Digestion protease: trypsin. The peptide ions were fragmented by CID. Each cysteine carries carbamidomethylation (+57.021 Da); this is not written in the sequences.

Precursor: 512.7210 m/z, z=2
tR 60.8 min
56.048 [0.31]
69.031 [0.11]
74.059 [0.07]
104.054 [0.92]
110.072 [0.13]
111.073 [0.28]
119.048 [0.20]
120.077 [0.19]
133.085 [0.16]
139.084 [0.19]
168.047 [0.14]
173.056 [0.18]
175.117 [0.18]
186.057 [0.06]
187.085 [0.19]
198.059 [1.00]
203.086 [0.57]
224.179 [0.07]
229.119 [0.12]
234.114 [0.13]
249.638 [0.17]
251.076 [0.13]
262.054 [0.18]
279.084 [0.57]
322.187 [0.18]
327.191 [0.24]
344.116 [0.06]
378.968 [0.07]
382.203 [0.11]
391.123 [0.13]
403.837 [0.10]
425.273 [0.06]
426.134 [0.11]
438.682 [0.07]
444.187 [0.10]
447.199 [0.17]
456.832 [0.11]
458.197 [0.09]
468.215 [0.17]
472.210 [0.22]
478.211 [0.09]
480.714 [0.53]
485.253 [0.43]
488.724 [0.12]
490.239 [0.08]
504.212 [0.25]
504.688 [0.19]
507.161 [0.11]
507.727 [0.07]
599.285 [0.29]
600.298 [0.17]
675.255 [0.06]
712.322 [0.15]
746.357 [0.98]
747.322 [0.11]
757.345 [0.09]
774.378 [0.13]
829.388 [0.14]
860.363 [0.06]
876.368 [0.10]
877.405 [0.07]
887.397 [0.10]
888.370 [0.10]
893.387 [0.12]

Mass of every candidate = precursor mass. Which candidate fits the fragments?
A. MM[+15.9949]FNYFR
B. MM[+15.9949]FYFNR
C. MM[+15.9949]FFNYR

A, MM[+15.9949]FNYFR. The counts of b and y ions that match are 8 for A, 6 for B and 6 for C.

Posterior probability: 98%
Interpreted peaks: imm. M = 104.054, imm. F = 120.077, y1 = 175.117, b2 = 279.084, y2 = 322.187, y6-NH3^2+ = 438.682, y6^2+ = 447.199, y3-NH3 = 468.215, y3 = 485.253, precursor-NH3^2+ = 504.212, y4 = 599.285, y5 = 746.357, y6-CH4SO = 829.388, y6-NH3 = 876.368, y6 = 893.387